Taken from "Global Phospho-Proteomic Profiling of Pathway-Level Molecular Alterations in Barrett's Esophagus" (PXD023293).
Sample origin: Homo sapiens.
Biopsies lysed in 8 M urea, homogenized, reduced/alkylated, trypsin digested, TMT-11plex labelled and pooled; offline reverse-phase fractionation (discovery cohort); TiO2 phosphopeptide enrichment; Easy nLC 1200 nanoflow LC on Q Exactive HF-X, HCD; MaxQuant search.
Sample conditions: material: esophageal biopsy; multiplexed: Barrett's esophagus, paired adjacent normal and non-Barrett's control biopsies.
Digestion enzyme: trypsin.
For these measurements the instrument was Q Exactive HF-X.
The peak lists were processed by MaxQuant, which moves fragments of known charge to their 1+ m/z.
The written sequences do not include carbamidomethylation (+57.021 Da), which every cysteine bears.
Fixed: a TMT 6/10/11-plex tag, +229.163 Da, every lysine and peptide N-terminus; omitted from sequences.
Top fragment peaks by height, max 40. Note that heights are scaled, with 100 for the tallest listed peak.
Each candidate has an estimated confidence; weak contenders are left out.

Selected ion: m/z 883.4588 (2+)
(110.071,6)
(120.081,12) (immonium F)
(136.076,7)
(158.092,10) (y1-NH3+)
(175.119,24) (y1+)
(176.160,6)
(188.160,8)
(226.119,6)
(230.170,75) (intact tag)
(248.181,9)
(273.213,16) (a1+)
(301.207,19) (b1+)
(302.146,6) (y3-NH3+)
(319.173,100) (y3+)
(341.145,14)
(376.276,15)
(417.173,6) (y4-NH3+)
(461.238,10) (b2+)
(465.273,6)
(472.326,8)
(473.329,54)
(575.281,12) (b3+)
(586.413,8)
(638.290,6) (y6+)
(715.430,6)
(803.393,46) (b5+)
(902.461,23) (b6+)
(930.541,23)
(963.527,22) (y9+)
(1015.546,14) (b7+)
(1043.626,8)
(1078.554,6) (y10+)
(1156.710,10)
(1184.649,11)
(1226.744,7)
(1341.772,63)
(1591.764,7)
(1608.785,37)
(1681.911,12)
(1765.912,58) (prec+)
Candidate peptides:
1. ACNLDVILGFDGSR, 99%
PTMs: only the fixed ones | Theoretical neutral mass: 1764.9032 Da | Cleavages seen: 10 of 13 | Precursor neutral mass: 1764.903 Da